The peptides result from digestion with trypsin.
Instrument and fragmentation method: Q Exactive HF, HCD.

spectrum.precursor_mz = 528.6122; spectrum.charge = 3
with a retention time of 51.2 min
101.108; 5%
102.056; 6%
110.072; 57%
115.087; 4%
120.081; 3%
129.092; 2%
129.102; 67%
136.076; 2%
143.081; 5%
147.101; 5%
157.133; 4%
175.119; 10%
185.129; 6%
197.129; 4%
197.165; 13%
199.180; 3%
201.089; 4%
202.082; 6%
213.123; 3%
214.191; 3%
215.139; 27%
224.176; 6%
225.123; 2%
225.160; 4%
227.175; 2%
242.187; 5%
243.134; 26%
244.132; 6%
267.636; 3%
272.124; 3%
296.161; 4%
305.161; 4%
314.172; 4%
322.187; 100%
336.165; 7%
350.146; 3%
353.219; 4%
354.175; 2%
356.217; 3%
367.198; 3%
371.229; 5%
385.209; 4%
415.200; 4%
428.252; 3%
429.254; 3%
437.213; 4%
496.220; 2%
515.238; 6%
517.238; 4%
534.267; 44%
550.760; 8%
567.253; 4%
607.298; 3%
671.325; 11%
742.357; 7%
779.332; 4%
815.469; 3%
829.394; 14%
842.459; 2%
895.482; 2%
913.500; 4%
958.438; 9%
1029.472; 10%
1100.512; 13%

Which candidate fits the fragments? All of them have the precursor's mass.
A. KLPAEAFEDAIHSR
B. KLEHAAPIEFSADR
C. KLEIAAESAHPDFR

C, peptide KLEIAAESAHPDFR. Matched b and y ions by option: 2 for A, 4 for B and 20 for C.

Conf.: secure, 99%
Labelled peaks: 175.119 = y1 | 322.187 = y2 | 437.213 = y3 | 534.267 = y4 | 267.636 = y4^2 | 671.325 = y5 | 336.165 = y5^2 | 742.357 = y6 | 829.394 = y7 | 415.200 = y7^2 | 958.438 = y8 | 1029.472 = y9 | 515.238 = y9^2 | 1100.512 = y10 | 550.760 = y10^2 | 607.298 = y11^2 | 242.187 = b2 | 371.229 = b3 | 842.459 = b8 | 913.500 = b9 | 305.161 = y2-17 | 517.238 = y4-17 | 224.176 = b2-18 | 225.160 = b2-17 | 353.219 = b3-18 | 895.482 = b9-18 | 101.108 = a1 | 214.191 = a2 | 115.087 = internal AA-28 | 143.081 = internal AA | 157.133 = internal IA-28 | 185.129 = internal IA | 201.089 = internal AE | 215.139 = internal LE-28 | 225.123 = internal LE-18 | 243.134 = internal LE | 272.124 = internal AAE | 296.161 = internal EIA-18 | 314.172 = internal EIA | 350.146 = internal HPD | 356.217 = internal LEI | 385.209 = internal EIAA | 102.056 = imm E | 110.072 = imm H | 120.081 = imm F